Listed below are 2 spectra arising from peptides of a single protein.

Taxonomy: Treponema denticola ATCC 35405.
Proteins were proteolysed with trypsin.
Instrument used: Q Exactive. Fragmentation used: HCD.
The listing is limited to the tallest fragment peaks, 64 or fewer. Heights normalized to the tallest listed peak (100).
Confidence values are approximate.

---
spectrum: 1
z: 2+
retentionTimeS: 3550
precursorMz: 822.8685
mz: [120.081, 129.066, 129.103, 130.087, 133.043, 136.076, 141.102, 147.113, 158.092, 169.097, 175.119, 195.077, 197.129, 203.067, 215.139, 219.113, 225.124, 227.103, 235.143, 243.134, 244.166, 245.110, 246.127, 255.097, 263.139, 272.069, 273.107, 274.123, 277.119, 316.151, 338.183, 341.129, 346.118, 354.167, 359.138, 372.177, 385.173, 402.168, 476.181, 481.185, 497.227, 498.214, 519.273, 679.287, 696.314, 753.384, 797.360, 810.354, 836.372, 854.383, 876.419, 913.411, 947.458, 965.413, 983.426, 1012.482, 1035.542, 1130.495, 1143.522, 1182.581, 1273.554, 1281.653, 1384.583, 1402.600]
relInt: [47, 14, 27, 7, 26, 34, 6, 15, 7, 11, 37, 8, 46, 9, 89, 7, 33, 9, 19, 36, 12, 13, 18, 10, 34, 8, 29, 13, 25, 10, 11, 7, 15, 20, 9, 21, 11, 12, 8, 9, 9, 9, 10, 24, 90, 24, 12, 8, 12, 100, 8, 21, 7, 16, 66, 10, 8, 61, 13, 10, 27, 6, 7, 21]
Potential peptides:
  EIEE[+14.0157]FEGTPTC[+57.0215]YR: strong, 90%
Assignments: immonium F 120.081; immonium C(cam) 133.043; immonium Y 136.076; y1-NH3 158.092; y1 175.119; a2 215.139; b2-H2O 225.124; b2 243.134; int. EE[+14.0157]-H2O 255.097; int. EE[+14.0157] 273.107; int. FE 277.119; y2 338.183; int. PTC[+57.0215]-H2O 341.129; b3-H2O 354.167; int. PTC[+57.0215] 359.138; b3 372.177; int. EGTP 385.173; y3-NH3 481.185; b4-H2O 497.227; y3 498.214; y5-NH3 679.287; y5 696.314; y6 797.360; y7-H2O 836.372; y7 854.383; y8-H2O 965.413; y8 983.426; y9 1130.495; y10 1273.554; y11-H2O 1384.583; y11 1402.600

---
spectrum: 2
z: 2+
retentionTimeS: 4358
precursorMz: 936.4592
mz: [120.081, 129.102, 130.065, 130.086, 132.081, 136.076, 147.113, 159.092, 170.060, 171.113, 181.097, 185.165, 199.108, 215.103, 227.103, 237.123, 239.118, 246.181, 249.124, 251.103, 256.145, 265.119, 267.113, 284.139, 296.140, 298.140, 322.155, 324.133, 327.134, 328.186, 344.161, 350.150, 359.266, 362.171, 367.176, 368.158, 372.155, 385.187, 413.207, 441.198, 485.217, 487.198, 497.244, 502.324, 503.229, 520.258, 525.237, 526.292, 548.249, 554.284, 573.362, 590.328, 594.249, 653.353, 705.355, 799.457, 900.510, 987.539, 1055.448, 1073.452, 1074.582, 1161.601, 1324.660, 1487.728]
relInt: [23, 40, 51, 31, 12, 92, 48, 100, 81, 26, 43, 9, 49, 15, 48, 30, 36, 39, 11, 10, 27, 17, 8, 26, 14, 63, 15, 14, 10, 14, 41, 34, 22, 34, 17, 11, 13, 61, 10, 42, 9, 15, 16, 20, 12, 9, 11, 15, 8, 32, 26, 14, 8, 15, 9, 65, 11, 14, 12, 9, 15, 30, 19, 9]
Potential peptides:
  WPTYYSSSTPEAE[+14.0157]LVK: strong, 90%
Assignments: y1-H2O 129.102; y1-NH3 130.086; immonium Y 136.076; y1 147.113; immonium W 159.092; int. PT-CO 171.113; int. PT-H2O 181.097; int. PT 199.108; int. AE[+14.0157] 215.103; int. PE 227.103; int. TY-CO 237.123; y2 246.181; int. YS 251.103; a2 256.145; int. TY 265.119; b2 284.139; int. PEA 298.140; int. YY 327.134; int. AE[+14.0157]L 328.186; int. PTY-H2O 344.161; y3 359.266; int. PTY 362.171; b3-H2O 367.176; b3 385.187; int. PEAE[+14.0157] 441.198; y4 502.324; a4 520.258; int. PTYY 525.237; b4 548.249; int. PEAE[+14.0157]L 554.284; y5 573.362; int. PEAE[+14.0157]LV 653.353; y7 799.457; y8 900.510; y9 987.539; b9-H2O 1055.448; b9 1073.452; y11 1161.601; y12 1324.660; y13 1487.728

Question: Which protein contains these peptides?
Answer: Outer membrane hemin-binding protein A (TDE_2056, Q73L10).

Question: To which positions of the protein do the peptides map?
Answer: WPTYYSSSTPEAELVK (188-203), EIEEFEGTPTCYR (363-375).

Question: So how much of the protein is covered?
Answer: Coverage = 29/403 residues = 7%.